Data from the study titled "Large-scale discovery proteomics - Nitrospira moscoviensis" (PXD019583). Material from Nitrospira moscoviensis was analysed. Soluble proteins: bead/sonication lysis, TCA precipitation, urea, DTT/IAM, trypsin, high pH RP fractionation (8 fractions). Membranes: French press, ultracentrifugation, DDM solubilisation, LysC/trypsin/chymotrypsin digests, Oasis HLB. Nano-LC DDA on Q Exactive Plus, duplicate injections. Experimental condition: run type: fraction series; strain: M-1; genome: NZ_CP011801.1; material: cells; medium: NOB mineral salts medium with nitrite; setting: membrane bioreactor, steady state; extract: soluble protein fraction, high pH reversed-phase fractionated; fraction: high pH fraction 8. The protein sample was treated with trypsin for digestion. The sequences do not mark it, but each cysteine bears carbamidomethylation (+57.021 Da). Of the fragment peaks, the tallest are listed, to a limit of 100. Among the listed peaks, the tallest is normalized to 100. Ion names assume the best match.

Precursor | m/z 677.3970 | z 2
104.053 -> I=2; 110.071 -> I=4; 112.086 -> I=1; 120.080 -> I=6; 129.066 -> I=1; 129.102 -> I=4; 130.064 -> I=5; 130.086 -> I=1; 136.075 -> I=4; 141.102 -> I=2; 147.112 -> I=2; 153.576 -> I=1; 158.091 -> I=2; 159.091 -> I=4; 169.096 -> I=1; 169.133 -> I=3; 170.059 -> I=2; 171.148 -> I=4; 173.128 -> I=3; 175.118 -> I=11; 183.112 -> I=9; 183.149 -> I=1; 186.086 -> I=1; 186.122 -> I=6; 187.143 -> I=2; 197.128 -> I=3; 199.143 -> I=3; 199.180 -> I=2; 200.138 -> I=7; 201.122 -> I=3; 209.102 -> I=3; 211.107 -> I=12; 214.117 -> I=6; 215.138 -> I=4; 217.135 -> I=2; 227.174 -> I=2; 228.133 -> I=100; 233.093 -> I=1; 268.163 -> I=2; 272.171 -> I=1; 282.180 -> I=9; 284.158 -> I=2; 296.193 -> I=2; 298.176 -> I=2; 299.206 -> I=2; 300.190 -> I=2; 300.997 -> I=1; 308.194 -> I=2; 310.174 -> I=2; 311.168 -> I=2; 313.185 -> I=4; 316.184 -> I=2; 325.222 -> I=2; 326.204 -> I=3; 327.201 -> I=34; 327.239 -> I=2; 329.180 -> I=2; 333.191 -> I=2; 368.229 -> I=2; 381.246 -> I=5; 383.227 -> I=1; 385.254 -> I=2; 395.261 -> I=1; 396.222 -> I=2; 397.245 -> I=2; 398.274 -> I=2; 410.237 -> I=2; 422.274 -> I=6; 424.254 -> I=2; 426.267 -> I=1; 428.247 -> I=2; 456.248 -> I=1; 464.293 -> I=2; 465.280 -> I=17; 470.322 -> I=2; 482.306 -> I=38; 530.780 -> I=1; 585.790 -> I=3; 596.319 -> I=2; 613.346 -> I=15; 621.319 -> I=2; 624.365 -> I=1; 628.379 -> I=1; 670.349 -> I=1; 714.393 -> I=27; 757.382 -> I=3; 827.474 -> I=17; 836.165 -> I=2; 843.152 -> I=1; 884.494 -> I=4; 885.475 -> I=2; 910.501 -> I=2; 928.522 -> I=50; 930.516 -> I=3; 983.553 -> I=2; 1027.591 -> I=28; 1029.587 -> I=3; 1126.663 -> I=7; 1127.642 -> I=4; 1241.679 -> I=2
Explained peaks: {"175.118": "y1 +R", "385.254": "y3 +PL", "482.306": "y4 +P", "613.346": "y5 +M", "714.393": "y6 +T", "827.474": "y7 +L", "928.522": "y8 +T", "1027.591": "y9 +V", "1126.663": "y10 +V", "228.133": "b2 +LN", "327.201": "b3 +V", "426.267": "b4 +V", "158.091": "y1-17", "368.229": "y3-17", "464.293": "y4-18", "465.280": "y4-17", "596.319": "y5-17", "456.248": "y8-17(2+)", "211.107": "b2-17", "310.174": "b3-17", "200.138": "a2", "299.206": "a3", "398.274": "a4", "171.148": "int(VV-28)", "173.128": "int(VT-28)", "183.112": "int(VT-18)", "186.122": "int(NV-28)", "187.143": "int(TL-28)", "197.128": "int(TL-18)", "199.143": "int(VV)", "201.122": "int(VT)", "214.117": "int(NV)", "215.138": "int(TL)", "233.093": "int(TM)", "282.180": "int(VVT-18)", "298.176": "int(TLT-18)", "300.190": "int(VVT)", "308.194": "int(PPL)", "313.185": "int(NVV)", "316.184": "int(TLT)", "104.053": "immonium M", "112.086": "immonium R-17"}
Ranking: {"LNVVTLTMPPLR": 0.99}
Modifications: none; Mass error: -4.1 ppm; Intensity explained: 77%; Bonds covered: 9 of 11; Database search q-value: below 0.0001; Protein: Sigma-54 dependent transcriptional regulator (atoC, A0A0K2GEN3); Species: Nitrospira moscoviensis; Order taken from the database: L1-N2, P10-L11